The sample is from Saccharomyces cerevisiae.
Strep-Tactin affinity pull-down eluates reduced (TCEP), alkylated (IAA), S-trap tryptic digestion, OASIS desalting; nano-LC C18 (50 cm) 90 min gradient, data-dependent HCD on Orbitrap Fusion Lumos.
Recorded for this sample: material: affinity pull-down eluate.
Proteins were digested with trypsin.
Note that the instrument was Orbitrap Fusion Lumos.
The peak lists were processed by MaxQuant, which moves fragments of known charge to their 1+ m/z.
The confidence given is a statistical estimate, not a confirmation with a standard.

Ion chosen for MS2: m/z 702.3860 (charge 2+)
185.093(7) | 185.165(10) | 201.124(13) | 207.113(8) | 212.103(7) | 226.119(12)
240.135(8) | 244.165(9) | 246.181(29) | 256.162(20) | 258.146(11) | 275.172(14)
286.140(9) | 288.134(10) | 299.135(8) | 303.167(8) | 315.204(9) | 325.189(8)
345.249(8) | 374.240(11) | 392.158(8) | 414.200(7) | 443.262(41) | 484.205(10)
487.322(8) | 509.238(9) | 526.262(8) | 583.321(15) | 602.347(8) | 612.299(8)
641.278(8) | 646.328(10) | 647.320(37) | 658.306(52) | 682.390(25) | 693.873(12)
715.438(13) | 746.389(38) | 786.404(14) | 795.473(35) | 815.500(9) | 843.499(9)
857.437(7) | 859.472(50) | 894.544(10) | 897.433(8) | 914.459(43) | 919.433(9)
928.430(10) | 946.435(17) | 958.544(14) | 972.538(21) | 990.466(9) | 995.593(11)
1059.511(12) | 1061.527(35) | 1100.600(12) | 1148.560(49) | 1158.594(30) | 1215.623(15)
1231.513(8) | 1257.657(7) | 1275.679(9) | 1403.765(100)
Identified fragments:
y2 246.181
y3 345.249
y8 815.500
y11 1275.679
b8 946.435
b9 1059.511
b10 1158.594
b11 1257.657
b2-17 226.119
b8-18 928.430
p-17(2+) 693.873
p 1403.765
Possible sequences:
1) KNW[Dioxidation]QNVGSLVVK, low